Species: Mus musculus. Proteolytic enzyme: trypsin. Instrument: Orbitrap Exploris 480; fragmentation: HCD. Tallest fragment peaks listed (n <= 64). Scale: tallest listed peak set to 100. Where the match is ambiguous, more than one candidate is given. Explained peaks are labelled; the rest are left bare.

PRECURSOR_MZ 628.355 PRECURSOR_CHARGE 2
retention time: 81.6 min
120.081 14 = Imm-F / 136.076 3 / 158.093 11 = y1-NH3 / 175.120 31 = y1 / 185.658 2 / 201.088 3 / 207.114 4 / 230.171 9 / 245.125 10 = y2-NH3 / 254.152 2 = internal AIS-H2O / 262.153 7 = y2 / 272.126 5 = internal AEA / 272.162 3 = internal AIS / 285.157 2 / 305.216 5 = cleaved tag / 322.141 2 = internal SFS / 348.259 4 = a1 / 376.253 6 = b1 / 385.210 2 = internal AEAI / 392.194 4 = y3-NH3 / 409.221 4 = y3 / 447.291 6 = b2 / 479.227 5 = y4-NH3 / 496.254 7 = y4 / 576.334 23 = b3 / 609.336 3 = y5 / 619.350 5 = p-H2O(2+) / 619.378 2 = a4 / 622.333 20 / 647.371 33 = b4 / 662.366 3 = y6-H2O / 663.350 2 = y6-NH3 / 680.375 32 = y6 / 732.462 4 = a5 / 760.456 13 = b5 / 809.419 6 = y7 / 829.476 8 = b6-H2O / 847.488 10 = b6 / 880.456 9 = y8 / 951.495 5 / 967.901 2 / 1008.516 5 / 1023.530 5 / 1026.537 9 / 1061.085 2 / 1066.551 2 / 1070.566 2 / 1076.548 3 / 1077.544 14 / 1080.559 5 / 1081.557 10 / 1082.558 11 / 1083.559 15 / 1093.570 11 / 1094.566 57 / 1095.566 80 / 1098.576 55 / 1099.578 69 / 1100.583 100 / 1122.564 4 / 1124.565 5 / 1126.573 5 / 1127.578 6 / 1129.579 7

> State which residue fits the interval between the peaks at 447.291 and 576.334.
For a gap of 129.043, the match is glutamate (E), with residue mass 129.043.

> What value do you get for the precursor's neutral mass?
1254.695 Da [(m/z − 1.00728) × 2].

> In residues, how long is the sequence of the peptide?
The peptide has 9 residues.

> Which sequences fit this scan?
[TMTpro]-AAEAISFSR
Estimated probability: 99%